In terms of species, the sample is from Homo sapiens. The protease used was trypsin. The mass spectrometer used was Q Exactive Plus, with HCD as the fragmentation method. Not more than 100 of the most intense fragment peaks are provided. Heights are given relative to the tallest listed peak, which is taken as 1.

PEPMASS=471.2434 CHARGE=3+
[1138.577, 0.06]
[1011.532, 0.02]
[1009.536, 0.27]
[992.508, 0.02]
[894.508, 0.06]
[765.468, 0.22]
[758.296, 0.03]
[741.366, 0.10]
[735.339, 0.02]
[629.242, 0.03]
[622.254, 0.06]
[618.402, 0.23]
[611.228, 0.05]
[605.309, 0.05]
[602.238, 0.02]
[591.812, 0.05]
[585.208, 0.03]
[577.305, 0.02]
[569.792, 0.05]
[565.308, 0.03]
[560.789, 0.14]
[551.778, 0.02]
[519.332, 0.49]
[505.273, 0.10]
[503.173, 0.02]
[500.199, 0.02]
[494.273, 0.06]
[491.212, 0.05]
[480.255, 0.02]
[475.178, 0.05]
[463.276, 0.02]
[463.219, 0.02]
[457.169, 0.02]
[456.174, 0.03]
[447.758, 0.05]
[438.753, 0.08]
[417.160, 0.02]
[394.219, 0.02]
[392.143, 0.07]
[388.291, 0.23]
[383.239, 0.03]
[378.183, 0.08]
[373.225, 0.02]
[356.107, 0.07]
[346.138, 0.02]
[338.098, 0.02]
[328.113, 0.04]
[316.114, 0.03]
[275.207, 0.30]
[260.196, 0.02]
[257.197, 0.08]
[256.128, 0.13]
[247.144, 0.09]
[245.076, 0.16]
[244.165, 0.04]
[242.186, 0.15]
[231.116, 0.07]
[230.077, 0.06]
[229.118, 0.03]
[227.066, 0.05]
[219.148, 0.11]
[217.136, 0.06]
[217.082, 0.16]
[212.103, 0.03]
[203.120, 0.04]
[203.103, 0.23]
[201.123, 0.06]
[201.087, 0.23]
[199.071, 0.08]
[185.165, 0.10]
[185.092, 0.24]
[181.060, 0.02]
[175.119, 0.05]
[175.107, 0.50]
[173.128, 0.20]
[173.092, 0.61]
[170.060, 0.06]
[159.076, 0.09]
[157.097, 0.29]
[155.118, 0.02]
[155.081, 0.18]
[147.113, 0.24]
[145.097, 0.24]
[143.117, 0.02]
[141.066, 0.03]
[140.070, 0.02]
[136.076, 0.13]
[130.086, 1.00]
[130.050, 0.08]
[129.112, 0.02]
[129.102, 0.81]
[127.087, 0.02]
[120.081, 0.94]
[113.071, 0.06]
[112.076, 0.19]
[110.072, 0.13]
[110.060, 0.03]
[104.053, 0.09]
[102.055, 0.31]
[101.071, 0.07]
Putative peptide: TTAEN(deam)EFVMLKK (confident, 99%)
Modifications: deamidation on N5; Molecular formula: C62H102N14O21S; Calculated mass: 1410.7065 Da; Mass error: +1.3 ppm; Cleavages seen: 10 of 11; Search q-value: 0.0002; Species: Homo sapiens; Precursor neutral mass: 1410.708 Da; Order taken from the database: none
What each peak is: 130.086 = y1-NH3, 120.081 = imm(F), 129.102 = y1-H2O, 173.092 = int(TA), 175.107 = a2, 519.332 = y4, 102.055 = imm(E), 275.207 = y2, 1009.536 = y8, 147.113 = y1, 185.092 = b2-H2O, 145.097 = int(TA-CO), 618.402 = y5, 203.103 = b2, 201.087 = int(AE), 388.291 = y3, 765.468 = y6, 155.081 = int(TA-H2O), 217.082 = int(EN(deam)-CO), 245.076 = int(EN(deam)), 242.186 = int(LK), 560.789 = y9-H2O++, 256.128 = b3-H2O, 219.148 = int(FV-CO), 505.273 = y8++, 247.144 = int(FV), 104.053 = imm(M), 438.753 = y7-H2O++, 378.183 = int(FVM), 257.197 = y2-H2O, 231.116 = int(VM), 392.143 = int(N(deam)EF), 1138.577 = y9, 894.508 = y7, 491.212 = int(N(deam)EFV), 227.066 = int(EN(deam)-H2O), 605.309 = y10++, 447.758 = y7++, 569.792 = y9++, 203.120 = int(VM-CO), 316.114 = int(AEN(deam)), 629.242 = b6-H2O, 383.239 = y6++, 500.199 = b5-H2O, 373.225 = int(MLK), 992.508 = y8-NH3, 417.160 = int(TAEN(deam))